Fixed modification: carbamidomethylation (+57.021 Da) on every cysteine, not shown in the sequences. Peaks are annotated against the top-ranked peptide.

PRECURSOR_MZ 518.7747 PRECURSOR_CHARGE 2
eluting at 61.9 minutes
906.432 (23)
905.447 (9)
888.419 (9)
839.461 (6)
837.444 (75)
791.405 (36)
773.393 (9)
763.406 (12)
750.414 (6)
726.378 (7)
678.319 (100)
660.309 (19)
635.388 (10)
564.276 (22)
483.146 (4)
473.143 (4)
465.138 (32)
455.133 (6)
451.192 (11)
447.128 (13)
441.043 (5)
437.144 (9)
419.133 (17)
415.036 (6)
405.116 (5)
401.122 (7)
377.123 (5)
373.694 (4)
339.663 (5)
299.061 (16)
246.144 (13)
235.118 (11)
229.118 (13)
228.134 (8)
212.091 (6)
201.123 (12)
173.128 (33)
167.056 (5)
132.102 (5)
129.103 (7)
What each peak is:
| m/z | ion |
|---|---|
| 678.319 | b(6) |
| 791.405 | b(7) |
| 564.276 | b(5) |
| 660.309 | b(6)-H2O |
| 246.144 | y(2) |
| 229.118 | y(2)-NH3 |
| 763.406 | a(7) |
| 235.118 | b(2) |
| 451.192 | b(4) |
| 888.419 | b(8)-NH3 |
| 773.393 | b(7)-H2O |
| 905.447 | b(8) |
| 228.134 | y(2)-H2O |
| 132.102 | y(1) |
| 339.663 | b(6)(2+) |
Call: HPTDININL, 99%
Elemental formula: C45H73N13O15; Cleavages seen: 6 of 8; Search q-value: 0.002; Protein: Hedgehog-interacting protein (HHIP, Q96QV1); Residues: 440-448; Observed mass: 1035.535 Da; Residues whose order the peaks leave open: H1-P2, T3-D4

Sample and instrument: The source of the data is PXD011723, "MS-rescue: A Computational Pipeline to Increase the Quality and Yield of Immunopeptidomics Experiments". Origin (species): Homo sapiens. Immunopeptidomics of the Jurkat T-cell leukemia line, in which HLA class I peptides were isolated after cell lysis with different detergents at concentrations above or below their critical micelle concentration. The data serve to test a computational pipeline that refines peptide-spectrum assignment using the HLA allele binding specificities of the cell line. Proteolytic digestion was not part of the sample preparation. Instrument of acquisition: Orbitrap Fusion Lumos.